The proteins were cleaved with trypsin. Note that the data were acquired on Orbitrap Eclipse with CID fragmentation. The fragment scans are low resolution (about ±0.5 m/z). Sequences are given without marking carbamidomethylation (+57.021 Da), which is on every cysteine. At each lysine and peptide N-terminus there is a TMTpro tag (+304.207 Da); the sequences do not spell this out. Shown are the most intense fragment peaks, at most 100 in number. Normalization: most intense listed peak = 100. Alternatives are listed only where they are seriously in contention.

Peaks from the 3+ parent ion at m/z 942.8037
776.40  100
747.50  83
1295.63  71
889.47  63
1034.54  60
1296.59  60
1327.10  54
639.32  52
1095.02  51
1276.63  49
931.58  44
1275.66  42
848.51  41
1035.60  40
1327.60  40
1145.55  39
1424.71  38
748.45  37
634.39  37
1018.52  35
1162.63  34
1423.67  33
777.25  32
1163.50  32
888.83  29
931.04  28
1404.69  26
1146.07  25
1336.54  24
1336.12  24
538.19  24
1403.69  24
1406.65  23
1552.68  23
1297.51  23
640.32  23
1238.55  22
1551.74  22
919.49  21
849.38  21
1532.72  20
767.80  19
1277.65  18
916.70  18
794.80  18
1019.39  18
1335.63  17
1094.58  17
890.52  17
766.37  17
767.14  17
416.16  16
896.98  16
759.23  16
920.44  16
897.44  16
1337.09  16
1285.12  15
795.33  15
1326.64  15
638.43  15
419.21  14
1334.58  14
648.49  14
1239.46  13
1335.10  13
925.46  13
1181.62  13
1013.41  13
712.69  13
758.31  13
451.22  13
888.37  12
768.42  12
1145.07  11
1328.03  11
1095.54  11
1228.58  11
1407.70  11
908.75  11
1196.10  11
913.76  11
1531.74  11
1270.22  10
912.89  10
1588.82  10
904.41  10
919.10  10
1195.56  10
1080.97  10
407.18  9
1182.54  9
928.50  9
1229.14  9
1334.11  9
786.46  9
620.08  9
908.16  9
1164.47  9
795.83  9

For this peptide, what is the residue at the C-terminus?
Arginine (R).

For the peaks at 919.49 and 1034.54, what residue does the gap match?
gap=115.05; residue=aspartate (D); residue mass=115.03

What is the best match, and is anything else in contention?
NTNITADQLQQGGYEIHTTFDR
Conf.: 0.99
Also possible: none close

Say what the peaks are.
419.21: b1 or y3-H2O, 538.19: y4, 634.39: b3, 639.32: y5, 640.32: y5 isotope, 648.49: y11 2+, 712.69: y12 2+, 747.50: b4, 748.45: b4 isotope, 766.37: b11 2+, 776.40: y6, 777.25: y6 isotope, 848.51: b5, 849.38: b5 isotope, 889.47: y7, 890.52: y7 isotope, 896.98: y15 2+, 919.49: b6, 1018.52: y8, 1019.39: y8 isotope, 1034.54: b7, 1035.60: b7 isotope, 1095.02: b17 2+, 1145.07: b18 2+ or y20-H2O 2+, 1162.63: b8, 1181.62: y9, 1182.54: y9 isotope, 1195.56: b19 2+ or y21-H2O 2+, 1238.55: y10, 1239.46: y10 isotope, 1275.66: b9, 1295.63: y11, 1296.59: y11 isotope, 1327.10: b21 2+, 1403.69: b10, 1404.69: b10 isotope, 1423.67: y12, 1531.74: b11, 1551.74: y13, 1552.68: y13 isotope, 1588.82: b12

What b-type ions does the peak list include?
b3, b4, b5, b6, b7, b8, b9, b10, b11, b12, b17 and b21.

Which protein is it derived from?
Multimodular transpeptidase-transglycosylase (KY5_4042c, A0A291QB82), residues 420 to 441.